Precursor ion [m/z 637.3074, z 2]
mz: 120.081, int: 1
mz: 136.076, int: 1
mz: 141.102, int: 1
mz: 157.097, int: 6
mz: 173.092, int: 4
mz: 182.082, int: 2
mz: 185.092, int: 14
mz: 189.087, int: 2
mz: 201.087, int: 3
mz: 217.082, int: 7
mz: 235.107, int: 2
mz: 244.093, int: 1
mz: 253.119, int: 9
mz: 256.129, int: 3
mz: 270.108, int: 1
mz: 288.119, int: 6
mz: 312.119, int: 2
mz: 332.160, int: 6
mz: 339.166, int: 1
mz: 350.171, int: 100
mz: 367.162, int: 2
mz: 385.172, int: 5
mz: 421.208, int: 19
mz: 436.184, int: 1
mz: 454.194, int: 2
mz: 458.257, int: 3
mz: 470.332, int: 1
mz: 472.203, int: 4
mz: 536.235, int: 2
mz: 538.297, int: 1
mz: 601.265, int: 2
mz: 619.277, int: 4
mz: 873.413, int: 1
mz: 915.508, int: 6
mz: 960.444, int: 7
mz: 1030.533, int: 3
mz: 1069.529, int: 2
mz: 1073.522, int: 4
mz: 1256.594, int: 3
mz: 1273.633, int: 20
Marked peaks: {"immonium Y": 136.076, "a_2": 173.092, "y_1": 182.082, "b_2": 201.087, "y_4": 536.235, "y_7": 873.413, "y_8": 960.444, "y_9": 1073.522}
Best match: AEISTVHPEQY
Match confidence: strong, 90%
PTMs: none
Theoretical neutral mass: 1272.5986 Da
Error: +1.3 ppm
Intensity explained: 9%
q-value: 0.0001
Protein's organism: Homo sapiens
Precursor neutral mass: 1272.600 Da

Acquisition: Species: Homo sapiens. Experimental condition: material: primary tumor tissue (sigmoid colon); clinical group: colon adenocarcinoma; extract: HLA class I peptides (W6/32 immunoprecipitation). Enzyme field: none; sample not digested. Source instrument: Orbitrap Ascend.